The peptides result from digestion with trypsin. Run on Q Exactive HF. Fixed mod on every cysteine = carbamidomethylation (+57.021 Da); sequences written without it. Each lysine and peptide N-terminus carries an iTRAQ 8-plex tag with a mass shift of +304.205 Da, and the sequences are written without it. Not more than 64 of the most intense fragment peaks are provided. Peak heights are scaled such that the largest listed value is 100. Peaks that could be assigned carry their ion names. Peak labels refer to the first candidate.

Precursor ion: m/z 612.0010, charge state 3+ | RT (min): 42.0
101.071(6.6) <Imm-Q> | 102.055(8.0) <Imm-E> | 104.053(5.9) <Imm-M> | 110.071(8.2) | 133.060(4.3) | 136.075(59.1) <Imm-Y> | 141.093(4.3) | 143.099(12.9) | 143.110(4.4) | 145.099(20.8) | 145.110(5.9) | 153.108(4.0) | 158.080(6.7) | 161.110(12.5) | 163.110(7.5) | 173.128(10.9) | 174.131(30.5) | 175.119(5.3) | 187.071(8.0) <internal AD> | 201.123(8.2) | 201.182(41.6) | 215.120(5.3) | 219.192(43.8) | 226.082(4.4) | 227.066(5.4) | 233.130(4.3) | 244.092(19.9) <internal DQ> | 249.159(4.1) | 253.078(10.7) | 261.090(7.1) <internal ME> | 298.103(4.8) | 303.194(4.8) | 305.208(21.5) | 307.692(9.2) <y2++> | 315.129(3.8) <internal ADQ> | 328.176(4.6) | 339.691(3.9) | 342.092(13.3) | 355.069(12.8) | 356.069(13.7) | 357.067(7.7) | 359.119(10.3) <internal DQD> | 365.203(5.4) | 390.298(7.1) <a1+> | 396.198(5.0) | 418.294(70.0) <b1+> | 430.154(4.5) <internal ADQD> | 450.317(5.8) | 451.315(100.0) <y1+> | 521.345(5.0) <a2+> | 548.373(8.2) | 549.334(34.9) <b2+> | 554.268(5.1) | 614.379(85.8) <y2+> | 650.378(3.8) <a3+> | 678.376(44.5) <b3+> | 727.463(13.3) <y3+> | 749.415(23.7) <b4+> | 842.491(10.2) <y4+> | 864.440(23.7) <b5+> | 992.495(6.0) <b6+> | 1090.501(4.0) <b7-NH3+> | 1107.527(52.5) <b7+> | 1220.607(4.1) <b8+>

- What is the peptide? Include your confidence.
  LMEADQDLYK
P(correct): 99%

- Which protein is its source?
  G protein-coupled receptor kinase (C7M84_007837, A0A423TB58), residues 406 to 415.

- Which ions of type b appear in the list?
  b1, b2, b3, b4, b5, b6, b7 and b8.

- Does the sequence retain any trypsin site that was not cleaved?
  Missed sites: 0.

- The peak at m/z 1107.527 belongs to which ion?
  It is b7+ at m/z 1107.527: the first 7 residues (LMEADQD), charge 1+.